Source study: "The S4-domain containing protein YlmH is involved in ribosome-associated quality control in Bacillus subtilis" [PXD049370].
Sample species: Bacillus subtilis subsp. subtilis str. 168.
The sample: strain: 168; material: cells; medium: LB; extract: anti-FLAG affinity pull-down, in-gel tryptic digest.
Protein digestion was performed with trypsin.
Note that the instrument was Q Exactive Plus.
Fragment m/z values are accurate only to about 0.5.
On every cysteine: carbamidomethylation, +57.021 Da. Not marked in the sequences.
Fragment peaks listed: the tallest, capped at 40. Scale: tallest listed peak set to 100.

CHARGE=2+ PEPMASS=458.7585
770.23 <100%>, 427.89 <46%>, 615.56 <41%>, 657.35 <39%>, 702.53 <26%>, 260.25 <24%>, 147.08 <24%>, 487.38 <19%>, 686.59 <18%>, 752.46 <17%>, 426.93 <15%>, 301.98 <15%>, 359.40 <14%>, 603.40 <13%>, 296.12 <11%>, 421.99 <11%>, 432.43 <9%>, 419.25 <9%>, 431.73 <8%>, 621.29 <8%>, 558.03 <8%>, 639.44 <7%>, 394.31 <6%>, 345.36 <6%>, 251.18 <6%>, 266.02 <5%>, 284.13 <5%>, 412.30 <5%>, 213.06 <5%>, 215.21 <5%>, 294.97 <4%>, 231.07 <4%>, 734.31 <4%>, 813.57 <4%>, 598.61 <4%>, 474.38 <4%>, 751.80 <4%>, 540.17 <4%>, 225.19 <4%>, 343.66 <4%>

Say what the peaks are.
ion	m/z
y1	147.08
b2-H2O	213.06
b2	231.07
y2	260.25
b3-H2O	284.13
b3	301.98
y3	359.40
y7²⁺	394.31
b4-H2O	412.30
y4	487.38
b5-H2O	540.17
y5	615.56
b6-H2O	639.44
b6	657.35
y6	686.59
b7-H2O	752.46
b7	770.23

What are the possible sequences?
1) [Formyl]-TTAQQVLK (prob. 0.85)
2) anything else (prob. 0.15)

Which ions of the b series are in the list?
b2, b3, b6 and b7.

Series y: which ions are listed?
y1, y2, y3, y4, y5, y6 and y7.

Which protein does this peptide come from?
Small ribosomal subunit protein uS13 (rpsM, P20282), residues 28 to 35.